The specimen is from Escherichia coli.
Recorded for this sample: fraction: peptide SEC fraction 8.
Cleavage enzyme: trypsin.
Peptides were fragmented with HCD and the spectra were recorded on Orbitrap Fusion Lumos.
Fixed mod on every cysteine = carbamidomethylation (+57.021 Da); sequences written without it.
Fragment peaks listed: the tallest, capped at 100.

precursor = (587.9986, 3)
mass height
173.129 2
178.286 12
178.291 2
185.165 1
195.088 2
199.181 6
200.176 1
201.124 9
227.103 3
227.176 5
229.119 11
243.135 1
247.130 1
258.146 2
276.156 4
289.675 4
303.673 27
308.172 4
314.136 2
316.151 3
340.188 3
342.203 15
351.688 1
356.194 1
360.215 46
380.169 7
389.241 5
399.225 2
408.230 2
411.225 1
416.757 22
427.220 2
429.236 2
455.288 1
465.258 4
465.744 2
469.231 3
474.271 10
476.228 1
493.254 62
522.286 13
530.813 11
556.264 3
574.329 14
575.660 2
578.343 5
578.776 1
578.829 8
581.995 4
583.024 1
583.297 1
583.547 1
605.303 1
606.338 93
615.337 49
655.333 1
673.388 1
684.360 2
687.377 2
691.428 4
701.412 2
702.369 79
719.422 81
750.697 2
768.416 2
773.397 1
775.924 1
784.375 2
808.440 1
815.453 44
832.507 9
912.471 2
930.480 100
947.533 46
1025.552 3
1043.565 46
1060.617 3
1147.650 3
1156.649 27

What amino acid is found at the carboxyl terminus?
K, lysine.

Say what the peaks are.
276.156: y2 +EK; 389.241: y3 +I; 615.337: y5 +PE; 308.172: y5 2+; 702.369: y6 +S; 351.688: y6 2+; 815.453: y7 +I; 408.230: y7 2+; 930.480: y8 +D; 465.744: y8 2+; 1043.565: y9 +L; 522.286: y9 2+; 1156.649: y10 +L; 578.829: y10 2+; 195.088: b2 +HG; 380.169: b4 +AN; 493.254: b5 +L; 247.130: b5 2+; 606.338: b6 +I; 303.673: b6 2+; 719.422: b7 +L; 360.215: b7 2+; 832.507: b8 +L; 416.757: b8 2+; 947.533: b9 +D; 474.271: b9 2+; 1060.617: b10 +I; 530.813: b10 2+; 1147.650: b11 +S; 574.329: b11 2+; 687.377: b13 2+ +PE; 808.440: b15 2+ +IE; 258.146: y2-H2O; 684.360: y6-H2O; 399.225: y7-H2O 2+; 912.471: y8-H2O; 1025.552: y9-H2O; 476.228: b5-NH3; 701.412: b7-H2O; 465.258: a5; 578.343: a6; 691.428: a7; 581.995: p-H2O 3+; 173.129: int(IS-CO); 199.181: int(LI-CO); 201.124: int(IS); 227.103: int(PE); 227.176: int(LI); 229.119: int(LD); 243.135: int(EI); 314.136: int(SPE); 316.151: int(DIS); 340.188: int(PEI); 342.203: int(LLD); 356.194: int(GANL); 427.220: int(ISPE); 429.236: int(LDIS); 455.288: int(ILLD); 469.231: int(PEIE)

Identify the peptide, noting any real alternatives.
HGANLILLDISPEIEK (very strong)

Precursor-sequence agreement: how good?
m/z calculated: 587.9964. Resulting error: +3.8 ppm.

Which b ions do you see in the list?
b2, b4, b5, b6, b7, b8, b9, b10, b11, b13 and b15.

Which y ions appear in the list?
y2, y3, y5, y6, y7, y8, y9 and y10.